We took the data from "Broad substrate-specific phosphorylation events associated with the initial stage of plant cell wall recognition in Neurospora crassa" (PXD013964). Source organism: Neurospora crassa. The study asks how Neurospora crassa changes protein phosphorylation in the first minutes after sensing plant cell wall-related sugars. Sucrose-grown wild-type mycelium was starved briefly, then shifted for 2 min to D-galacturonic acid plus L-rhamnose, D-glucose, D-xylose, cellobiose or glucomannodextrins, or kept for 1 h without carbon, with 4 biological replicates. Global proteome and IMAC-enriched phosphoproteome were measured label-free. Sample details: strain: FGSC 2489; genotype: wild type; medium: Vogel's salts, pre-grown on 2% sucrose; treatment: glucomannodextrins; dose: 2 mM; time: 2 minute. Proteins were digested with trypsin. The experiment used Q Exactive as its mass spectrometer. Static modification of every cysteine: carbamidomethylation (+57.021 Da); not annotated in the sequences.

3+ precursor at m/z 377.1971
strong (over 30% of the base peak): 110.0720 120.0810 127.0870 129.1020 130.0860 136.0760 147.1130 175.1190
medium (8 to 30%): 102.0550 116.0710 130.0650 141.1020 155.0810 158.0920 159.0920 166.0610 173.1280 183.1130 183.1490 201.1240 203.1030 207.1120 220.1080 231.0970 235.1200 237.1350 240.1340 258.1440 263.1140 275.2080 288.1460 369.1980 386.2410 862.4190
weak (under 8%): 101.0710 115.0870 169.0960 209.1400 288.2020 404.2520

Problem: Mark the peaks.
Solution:
- 147.11: y1
- 275.21: y2
- 404.25: y3
- 862.42: y7
- 288.15: y7+++
- 155.08: b2
- 129.10: y1-H2O
- 130.09: y1-NH3
- 386.24: y3-H2O
- 127.09: a2
- 102.06: imm(E)

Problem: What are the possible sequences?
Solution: GPLDDEVEKK [firm, 99%]